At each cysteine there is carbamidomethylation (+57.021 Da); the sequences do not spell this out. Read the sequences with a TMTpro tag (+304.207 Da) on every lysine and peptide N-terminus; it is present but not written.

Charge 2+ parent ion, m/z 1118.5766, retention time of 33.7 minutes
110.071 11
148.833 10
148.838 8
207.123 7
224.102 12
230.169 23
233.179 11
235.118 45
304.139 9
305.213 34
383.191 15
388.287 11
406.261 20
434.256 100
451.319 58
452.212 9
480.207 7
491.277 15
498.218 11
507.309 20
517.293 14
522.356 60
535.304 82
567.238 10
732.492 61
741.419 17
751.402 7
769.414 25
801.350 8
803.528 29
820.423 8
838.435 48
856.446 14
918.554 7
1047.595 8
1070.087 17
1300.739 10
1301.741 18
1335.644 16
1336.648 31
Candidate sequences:
1) ETPHS[Phospho]PGVEDAPIAK	0.99
Mods: phosphorylation on S5 | Precursor error: -2.1 ppm | Share of listed intensity explained: 76% | Backbone bonds with an ion: 10 of 14 | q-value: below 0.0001 | From protein: LIM domain and actin-binding protein 1 (LIMA1, Q9UHB6) | Protein positions: 486-500 | Precursor neutral mass: 2235.139 Da
Annotated peaks:
m/z 434.26: b1
m/z 535.30: b2
m/z 732.49: y4
m/z 522.36: y2
m/z 451.32: y1
m/z 838.44: b5-H3PO4
m/z 235.12: internal PH
m/z 305.21: cleaved tag
m/z 803.53: y5
m/z 769.41: b4
m/z 507.31: a2
m/z 406.26: a1
m/z 741.42: a4
m/z 1335.64: b10-H3PO4
m/z 383.19: internal PGVE
m/z 517.29: b2-H2O
m/z 110.07: imm(H)
m/z 498.22: internal PGVED
m/z 1300.74: y10
m/z 1047.60: y7
m/z 207.12: internal PH-CO
m/z 918.55: y6
m/z 751.40: b4-H2O

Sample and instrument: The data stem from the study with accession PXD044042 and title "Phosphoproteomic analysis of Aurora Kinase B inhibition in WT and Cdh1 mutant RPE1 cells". The sample under study is from Homo sapiens. Experimental condition: strain: RPE1; material: cells; tmt mix: wild type and Cdh1 mutant, barasertib and untreated. Digested with trypsin. Acquired on Orbitrap Eclipse with HCD.